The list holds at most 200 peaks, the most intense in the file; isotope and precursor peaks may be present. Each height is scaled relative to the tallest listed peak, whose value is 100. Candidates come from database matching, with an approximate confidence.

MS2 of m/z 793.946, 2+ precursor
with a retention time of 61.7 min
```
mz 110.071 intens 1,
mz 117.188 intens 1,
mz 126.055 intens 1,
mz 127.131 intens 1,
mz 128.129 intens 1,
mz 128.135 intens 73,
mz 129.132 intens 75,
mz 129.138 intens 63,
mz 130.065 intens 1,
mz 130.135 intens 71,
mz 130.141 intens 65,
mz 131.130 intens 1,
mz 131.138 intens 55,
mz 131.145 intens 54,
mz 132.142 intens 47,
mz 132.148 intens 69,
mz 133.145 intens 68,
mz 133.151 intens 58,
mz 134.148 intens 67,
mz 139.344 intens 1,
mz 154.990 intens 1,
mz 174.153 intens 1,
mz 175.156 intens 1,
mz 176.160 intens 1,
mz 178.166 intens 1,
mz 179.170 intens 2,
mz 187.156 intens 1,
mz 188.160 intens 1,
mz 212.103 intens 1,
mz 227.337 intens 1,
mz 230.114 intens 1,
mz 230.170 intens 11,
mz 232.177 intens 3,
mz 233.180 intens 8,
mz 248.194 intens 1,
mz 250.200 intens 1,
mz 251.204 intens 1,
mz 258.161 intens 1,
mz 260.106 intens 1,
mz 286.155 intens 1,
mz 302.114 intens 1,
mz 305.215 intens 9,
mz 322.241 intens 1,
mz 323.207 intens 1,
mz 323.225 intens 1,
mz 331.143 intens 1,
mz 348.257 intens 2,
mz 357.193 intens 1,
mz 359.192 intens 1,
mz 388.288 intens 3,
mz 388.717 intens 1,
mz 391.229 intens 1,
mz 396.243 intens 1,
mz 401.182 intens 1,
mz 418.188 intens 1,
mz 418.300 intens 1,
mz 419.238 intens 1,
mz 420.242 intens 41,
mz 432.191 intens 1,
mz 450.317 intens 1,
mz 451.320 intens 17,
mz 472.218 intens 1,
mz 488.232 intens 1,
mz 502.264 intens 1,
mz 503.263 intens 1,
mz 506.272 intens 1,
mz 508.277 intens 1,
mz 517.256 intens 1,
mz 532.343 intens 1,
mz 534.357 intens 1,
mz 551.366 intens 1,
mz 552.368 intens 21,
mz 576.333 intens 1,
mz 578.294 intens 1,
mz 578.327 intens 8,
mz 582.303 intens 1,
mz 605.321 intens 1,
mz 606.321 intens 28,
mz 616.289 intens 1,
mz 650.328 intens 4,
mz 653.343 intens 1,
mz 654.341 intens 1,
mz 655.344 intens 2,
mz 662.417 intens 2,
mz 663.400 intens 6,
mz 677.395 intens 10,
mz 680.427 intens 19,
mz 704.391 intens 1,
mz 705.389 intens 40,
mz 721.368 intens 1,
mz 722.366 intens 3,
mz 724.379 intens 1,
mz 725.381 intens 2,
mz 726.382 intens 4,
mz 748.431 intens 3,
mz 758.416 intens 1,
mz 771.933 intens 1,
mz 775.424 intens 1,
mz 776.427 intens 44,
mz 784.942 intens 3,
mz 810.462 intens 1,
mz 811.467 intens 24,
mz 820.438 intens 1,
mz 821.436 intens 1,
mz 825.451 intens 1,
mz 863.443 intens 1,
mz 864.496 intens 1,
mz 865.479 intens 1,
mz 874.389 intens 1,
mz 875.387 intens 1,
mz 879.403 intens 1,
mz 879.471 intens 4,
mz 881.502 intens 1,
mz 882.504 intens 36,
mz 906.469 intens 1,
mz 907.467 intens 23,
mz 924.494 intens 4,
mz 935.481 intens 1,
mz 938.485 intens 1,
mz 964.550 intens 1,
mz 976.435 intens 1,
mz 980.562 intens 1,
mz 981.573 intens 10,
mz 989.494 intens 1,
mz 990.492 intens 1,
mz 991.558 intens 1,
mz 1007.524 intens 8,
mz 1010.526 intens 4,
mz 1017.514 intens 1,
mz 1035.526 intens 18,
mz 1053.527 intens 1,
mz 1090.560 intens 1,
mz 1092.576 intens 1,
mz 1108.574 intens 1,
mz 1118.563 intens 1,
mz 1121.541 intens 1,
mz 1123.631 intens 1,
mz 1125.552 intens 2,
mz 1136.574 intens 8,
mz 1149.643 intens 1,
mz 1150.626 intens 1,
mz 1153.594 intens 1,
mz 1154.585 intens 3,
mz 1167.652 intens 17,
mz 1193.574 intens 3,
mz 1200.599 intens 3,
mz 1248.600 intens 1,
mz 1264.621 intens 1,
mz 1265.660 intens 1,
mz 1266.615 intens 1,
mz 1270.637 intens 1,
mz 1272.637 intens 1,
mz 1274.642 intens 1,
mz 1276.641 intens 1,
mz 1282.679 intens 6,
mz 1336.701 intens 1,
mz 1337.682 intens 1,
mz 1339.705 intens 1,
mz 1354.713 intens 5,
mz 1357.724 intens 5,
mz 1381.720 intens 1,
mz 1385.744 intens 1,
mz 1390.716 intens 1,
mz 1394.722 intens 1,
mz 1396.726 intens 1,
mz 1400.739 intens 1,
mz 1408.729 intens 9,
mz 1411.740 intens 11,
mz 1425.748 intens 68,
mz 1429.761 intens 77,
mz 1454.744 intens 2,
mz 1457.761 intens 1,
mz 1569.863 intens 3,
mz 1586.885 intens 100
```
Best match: [+304.2071]-DWVAMQTK[+304.2071] (99%)
Modifications: a TMTpro tag on the N-terminus and a TMTpro tag on K8
Monoisotopic mass: 1585.8783 Da
Share of listed intensity explained: 81%
Bonds covered: 7 of 7
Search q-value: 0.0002
Measured neutral mass: 1585.877 Da
Annotated peaks: reporter 127.131, reporter 128.129, reporter 128.135, reporter 129.132, reporter 129.138, reporter 130.135, reporter 130.141, reporter 131.138, reporter 131.145, reporter 132.142, reporter 132.148, reporter 133.145, reporter 133.151, reporter 134.148, int(QT-H2O) 212.103, int(QT) 230.114, int(WV-CO) 258.161, int(MQ) 260.106, int(WV) 286.155, tag ion 305.215, int(AMQ) 331.143, int(WVA) 357.193, b1 420.242, int(AMQT) 432.191, y1 451.320, int(WVAM) 488.232, y2-H2O 534.357, y2 552.368, a2 578.327, b2 606.321, y3-H2O 662.417, y3-NH3 663.400, a3 677.395, y3 680.427, b3 705.389, a4 748.431, b4-H2O 758.416, b4 776.427, parent-H2O 2+ 784.942, y4 811.467, y5-H2O 864.496, y5-NH3 865.479, a5 879.471, y5 882.504, b5 907.467, y6-NH3 964.550, y6 981.573, a6 1007.524, b6-H2O 1017.514, b6 1035.526, a7 1108.574, b7-H2O 1118.563, b7 1136.574, y7-H2O 1149.643, y7-NH3 1150.626, y7 1167.652, parent 1586.885

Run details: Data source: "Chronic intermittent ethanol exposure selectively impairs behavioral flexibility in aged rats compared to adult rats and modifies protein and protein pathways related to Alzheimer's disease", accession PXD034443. This one is from Rattus norvegicus. Recorded for this sample: material: hippocampus; time: aged (70 weeks old at start); tmt mix: ethanol gavage and water gavage rats; fraction: 9. The peptides result from digestion with trypsin. MS instrument: Q Exactive HF.